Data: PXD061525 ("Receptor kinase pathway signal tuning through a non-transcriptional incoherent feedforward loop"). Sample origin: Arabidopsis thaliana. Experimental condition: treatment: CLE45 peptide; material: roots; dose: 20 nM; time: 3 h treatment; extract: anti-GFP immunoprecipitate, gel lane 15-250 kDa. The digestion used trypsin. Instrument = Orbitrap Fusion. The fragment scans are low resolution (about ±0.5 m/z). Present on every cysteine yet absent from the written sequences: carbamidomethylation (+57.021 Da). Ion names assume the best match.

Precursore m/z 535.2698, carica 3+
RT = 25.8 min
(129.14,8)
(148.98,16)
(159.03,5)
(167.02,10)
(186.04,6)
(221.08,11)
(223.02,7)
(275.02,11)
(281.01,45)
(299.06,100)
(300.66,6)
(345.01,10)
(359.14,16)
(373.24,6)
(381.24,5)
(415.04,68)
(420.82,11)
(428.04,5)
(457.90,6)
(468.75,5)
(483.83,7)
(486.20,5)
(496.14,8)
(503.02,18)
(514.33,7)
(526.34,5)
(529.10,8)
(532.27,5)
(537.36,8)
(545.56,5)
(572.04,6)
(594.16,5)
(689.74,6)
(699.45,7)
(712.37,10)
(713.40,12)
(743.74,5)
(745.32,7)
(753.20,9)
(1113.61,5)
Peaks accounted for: 275.02 is y2+ +QK, 699.45 is y7+, 415.04 is y8++ +E, 753.20 is y15++, 359.14 is b4+, 281.01 is b6++ +SD, 345.01 is b7++ +K, 594.16 is b12++, 129.14 is y1-H2O+, 159.03 is a2+
Rank 1: VSATSDKSEPNAAAQK - 0.90
Modifications: none; Molecular formula: C65H110N20O27; Calculated mass: 1602.7849 Da; Mass error: +1.6 ppm; Intensity explained: 36%; Cleavages seen: 8 of 15; Observed mass: 1602.788 Da